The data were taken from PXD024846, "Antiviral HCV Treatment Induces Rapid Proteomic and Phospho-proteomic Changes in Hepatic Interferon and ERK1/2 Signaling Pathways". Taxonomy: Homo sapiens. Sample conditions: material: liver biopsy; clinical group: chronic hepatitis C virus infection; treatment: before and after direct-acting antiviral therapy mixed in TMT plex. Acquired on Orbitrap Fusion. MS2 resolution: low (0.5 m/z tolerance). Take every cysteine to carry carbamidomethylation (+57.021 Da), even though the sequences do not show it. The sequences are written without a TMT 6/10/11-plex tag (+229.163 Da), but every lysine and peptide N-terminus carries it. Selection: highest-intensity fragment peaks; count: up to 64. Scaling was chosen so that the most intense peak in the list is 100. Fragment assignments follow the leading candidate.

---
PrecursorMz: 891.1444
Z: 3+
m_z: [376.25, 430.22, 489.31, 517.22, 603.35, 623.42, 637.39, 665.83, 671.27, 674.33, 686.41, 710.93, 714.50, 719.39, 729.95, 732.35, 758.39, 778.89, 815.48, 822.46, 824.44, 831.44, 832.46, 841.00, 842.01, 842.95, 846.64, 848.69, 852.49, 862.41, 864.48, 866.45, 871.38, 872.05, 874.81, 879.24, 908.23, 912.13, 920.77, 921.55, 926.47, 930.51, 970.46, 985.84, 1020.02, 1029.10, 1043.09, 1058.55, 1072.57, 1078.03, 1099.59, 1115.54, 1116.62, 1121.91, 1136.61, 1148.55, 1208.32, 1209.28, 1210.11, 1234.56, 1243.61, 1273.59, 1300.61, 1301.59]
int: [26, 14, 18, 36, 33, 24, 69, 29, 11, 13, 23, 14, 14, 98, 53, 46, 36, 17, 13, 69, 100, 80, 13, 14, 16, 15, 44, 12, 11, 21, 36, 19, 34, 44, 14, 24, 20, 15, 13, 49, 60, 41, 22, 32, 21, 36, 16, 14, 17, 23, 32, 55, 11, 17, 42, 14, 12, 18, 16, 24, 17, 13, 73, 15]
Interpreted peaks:
- 824.44: y13 2+
- 719.39: y11 2+
- 831.44: y5
- 1300.61: y10
- 637.39: b11-H3PO4 2+
- 822.46: b15-H3PO4 2+
- 926.47: b8-H3PO4
- 1115.54: y8
- 729.95: b13-H3PO4 2+
- 732.35: y4
- 1136.61: b10-H3PO4
- 930.51: y6
- 758.39: b6
- 517.22: b3
- 871.38: b15 2+
- 603.35: y3
- 1099.59: b20-H3PO4 2+
- 665.83: b12-H3PO4 2+
- 376.25: y1
- 1234.56: b10
- 1078.03: y18 2+
- 686.41: b11 2+
- 970.46: b17 2+
- 862.41: b15-H2O 2+
- 489.31: y2
- 1072.57: y19-H3PO4 2+
- 1121.91: y19 2+ or y20-H3PO4 2+
- 778.89: b13 2+
- 1243.61: y9
- 1043.09: b19-H3PO4 2+
- 912.13: b16-H2O 2+
- 1301.59: y10 13C
- 430.22: b2
- 1058.55: y7
- 1148.55: b20 2+
- 832.46: y5 13C
- 815.48: y13-H2O 2+
- 1116.62: y8 13C
- 671.27: b5
Hits:
1) TVSPGSVS[+79.9663]PIHGQGQVVENLK (medium)
2) TVSPGS[+79.9663]VSPIHGQGQVVENLK (very low)
The site of the modification is ambiguous.
Taxon: Homo sapiens
Measured neutral mass: 2670.411 Da